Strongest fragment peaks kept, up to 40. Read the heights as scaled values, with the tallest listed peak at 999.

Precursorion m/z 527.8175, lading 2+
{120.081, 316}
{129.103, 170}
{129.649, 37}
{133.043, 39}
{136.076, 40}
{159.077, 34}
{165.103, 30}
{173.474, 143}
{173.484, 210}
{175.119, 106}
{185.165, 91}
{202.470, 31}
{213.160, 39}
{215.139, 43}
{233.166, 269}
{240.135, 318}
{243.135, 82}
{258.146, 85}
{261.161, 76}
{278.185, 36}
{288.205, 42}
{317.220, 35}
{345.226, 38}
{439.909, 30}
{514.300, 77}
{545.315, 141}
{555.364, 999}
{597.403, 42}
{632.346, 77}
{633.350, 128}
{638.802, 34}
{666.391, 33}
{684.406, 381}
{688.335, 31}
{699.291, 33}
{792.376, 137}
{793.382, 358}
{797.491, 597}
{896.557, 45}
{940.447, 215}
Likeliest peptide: ASVLEPLGIR - confident, 99%
Molecular formula: C47H83N13O14
Precursor mass error: +2.1 ppm
Cleavages seen: 7 of 9
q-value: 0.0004
Labelled peaks:
{120.081, 316} ?
{129.103, 170} ?
{129.649, 37} ?
{133.043, 39} ?
{136.076, 40} ?
{159.077, 34} b2
{165.103, 30} ?
{173.474, 143} ?
{173.484, 210} ?
{175.119, 106} y1
{185.165, 91} internal VL-28
{202.470, 31} ?
{213.160, 39} internal VL
{215.139, 43} internal LE-28
{233.166, 269} ?
{240.135, 318} b3-18
{243.135, 82} internal LE
{258.146, 85} b3
{261.161, 76} ?
{278.185, 36} y5^2
{288.205, 42} y2
{317.220, 35} ?
{345.226, 38} y3
{439.909, 30} ?
{514.300, 77} ?
{545.315, 141} ?
{555.364, 999} y5
{597.403, 42} ?
{632.346, 77} ?
{633.350, 128} ?
{638.802, 34} ?
{666.391, 33} y6-18
{684.406, 381} y6
{688.335, 31} ?
{699.291, 33} ?
{792.376, 137} ?
{793.382, 358} ?
{797.491, 597} y7
{896.557, 45} y8
{940.447, 215} ?
Likely co-fragmented peptide: IFC[Carbamidomethyl]SPMGLK [z=2] - b2 261.16, y3 317.22, y5 545.32, y6 632.35, y7 792.38

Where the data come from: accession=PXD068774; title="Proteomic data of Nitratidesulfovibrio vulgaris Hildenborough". Sample organism: Nitratidesulfovibrio vulgaris str. Hildenborough. Sample conditions: strain: Hildenborough DSM 644; material: whole cell pellet; treatment: no sulfamethoxazole; dose: 0 µM; medium: hydrogen, acetate, sulfate; time: day 31, late stationary phase; extract: tryptic digest of crude extract. The digestion used trypsin. Instrument: Orbitrap Fusion, HCD.